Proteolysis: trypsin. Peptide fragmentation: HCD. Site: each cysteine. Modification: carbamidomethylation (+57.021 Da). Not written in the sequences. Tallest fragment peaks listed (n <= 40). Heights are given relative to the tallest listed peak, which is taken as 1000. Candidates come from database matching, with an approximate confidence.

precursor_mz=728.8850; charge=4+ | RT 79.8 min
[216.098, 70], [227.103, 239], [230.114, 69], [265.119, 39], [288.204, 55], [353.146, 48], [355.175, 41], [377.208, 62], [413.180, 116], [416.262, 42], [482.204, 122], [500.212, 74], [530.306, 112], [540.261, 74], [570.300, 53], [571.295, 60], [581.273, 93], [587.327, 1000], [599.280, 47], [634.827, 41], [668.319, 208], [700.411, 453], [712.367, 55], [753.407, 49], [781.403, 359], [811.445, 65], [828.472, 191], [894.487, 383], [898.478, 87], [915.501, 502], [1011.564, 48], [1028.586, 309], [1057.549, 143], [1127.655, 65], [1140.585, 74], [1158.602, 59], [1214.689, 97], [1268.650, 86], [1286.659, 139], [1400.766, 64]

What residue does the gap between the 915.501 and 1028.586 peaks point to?
The spacing comes out at 113.085. That corresponds to leucine or isoleucine (L/I), residue mass 113.084.

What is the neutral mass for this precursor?
2911.511 Da. Working: subtract the proton mass 1.00728 from the m/z, then multiply by 4.

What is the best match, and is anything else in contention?
MSALHQIIYTQPEWSVLSQIGNQLR [99%]

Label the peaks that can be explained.
288.20 y2+
416.26 y3+
530.31 y4+
587.33 y5+
700.41 y6+
828.47 y7+
915.50 y8+
1028.59 y9+
1127.66 y10+
1214.69 y11+
1400.77 y12+
540.26 b5+
668.32 b6+
781.40 b7+
894.49 b8+
1057.55 b9+
1158.60 b10+
1286.66 b11+
570.30 y5-NH3+
811.45 y7-NH3+
898.48 y8-NH3+
1011.56 y9-NH3+
1140.59 b10-H2O+
571.30 b10-NH3++
1268.65 b11-H2O+
634.83 b11-H2O++
753.41 a7+
216.10 internal-SQ
227.10 internal-PE
230.11 internal-TQ
265.12 internal-YT
413.18 internal-PEW
500.21 internal-PEWS
599.28 internal-PEWSV
712.37 internal-PEWSVL

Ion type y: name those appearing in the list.
y2, y3, y4, y5, y6, y7, y8, y9, y10, y11 and y12.

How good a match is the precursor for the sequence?
Referenced to the computed m/z of 728.8826, the error is +3.2 ppm.

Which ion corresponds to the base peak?
The peak at m/z 587.327 is the ion y5+, which here means the last 5 residues (GNQLR), charge 1+.

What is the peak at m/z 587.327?
The peak at m/z 587.327 belongs to y5+, i.e. the last 5 residues (GNQLR), charge 1+.